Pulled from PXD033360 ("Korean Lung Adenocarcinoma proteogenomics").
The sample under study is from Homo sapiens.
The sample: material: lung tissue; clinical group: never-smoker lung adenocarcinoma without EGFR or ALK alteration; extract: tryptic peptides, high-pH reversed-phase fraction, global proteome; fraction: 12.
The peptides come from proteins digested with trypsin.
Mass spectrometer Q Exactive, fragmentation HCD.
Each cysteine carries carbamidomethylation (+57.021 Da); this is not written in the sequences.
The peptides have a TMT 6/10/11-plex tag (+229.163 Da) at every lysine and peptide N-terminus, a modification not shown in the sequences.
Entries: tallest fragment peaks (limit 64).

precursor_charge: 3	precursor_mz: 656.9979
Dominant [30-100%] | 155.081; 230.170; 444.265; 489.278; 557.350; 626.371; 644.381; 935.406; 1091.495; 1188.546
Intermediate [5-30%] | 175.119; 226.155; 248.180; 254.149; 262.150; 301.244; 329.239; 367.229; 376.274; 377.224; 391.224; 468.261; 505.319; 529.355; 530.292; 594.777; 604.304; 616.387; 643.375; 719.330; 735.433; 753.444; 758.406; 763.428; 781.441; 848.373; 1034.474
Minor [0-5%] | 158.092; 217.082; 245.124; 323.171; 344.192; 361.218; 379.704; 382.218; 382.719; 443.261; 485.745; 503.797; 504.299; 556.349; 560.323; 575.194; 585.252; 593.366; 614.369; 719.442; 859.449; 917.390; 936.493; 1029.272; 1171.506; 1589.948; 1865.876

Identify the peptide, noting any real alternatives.
VDLSHPGVSEDDQVSR, probability 0.99

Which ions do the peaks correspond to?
{"155.081": "internal PG", "158.092": "y1-NH3", "175.119": "y1", "217.082": "internal SE", "230.170": "intact tag", "245.124": "y2-NH3", "254.149": "internal PGV", "262.150": "y2", "301.244": "a1", "329.239": "b1", "344.192": "y3-NH3", "361.218": "y3", "382.218": "b5-H2O 2+", "391.224": "b5 2+", "444.265": "b2", "468.261": "b7 2+", "489.278": "y4", "529.355": "a3", "557.350": "b3", "585.252": "internal PGVSED", "594.777": "y11 2+", "604.304": "y5", "616.387": "a4", "626.371": "b4-H2O", "644.381": "b4", "719.330": "y6", "753.444": "a5", "763.428": "b5-H2O", "781.441": "b5", "848.373": "y7", "917.390": "y8-H2O", "935.406": "y8", "1034.474": "y9", "1091.495": "y10", "1188.546": "y11"}

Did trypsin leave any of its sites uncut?
There are none.

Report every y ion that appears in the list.
y1, y2, y3, y4, y5, y6, y7, y8, y9, y10 and y11.

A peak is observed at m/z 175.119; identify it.
The ion at m/z 175.119 is y1, corresponding to the last residue (R), charge 1+.